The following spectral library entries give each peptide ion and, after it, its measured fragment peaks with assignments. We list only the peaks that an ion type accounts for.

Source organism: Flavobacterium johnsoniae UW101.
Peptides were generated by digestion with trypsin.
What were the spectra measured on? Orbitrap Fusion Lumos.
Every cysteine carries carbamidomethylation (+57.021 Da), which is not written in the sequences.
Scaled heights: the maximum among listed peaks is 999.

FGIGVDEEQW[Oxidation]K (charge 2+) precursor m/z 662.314
1006.448: I = 999 y8; 331.177: I = 649 y2-H2O; 850.360: I = 486 y6; 120.080: I = 483 imm(F); 129.102: I = 306 y1-H2O
349.188: I = 242 y2; 205.098: I = 232 b2; 147.112: I = 182 y1; 735.332: I = 172 y5; 1176.548: I = 156 y10
375.201: I = 140 b4; 606.290: I = 138 y4; 300.170: I = 137 b3-H2O; 477.247: I = 112 y3
Confidence: very likely, 90%

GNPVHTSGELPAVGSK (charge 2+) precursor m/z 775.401
1045.551: I = 999 y11; 558.323: I = 865 y6; 1182.608: I = 704 y12; 944.504: I = 446 y10; 291.165: I = 434 y3
689.871: I = 422 y14++; 269.124: I = 391 b3; 591.807: I = 343 y12++; 172.071: I = 331 b2; 583.304: I = 316 y12-H2O++ M+1
582.804: I = 305 y12-H2O++; 390.234: I = 301 y4; 992.477: I = 291 b10; 340.196: I = 252 a4; 505.253: I = 234 b5
606.298: I = 231 b6; 368.193: I = 229 b4; 234.143: I = 194 y2; 857.464: I = 188 y9; 241.129: I = 160 a3
Confidence: near certain, 99%

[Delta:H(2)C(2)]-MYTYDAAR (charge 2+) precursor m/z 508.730
696.331: I = 999 y6; 130.068: I = 698 a1; 293.132: I = 455 a2; 317.193: I = 326 y3; 595.283: I = 317 y5
859.394: I = 207 y7; 432.220: I = 147 y4; 175.119: I = 128 y1; 321.127: I = 119 b2; 158.063: I = 110 b1
678.319: I = 56 y6-H2O; 841.381: I = 55 y7-H2O; 136.075: I = 48 imm(Y); 415.194: I = 46 y4-NH3; 158.092: I = 36 y1-NH3
229.129: I = 34 y2-NH3; 422.175: I = 31 b3; 300.167: I = 26 y3-NH3
Confidence: very likely, 85%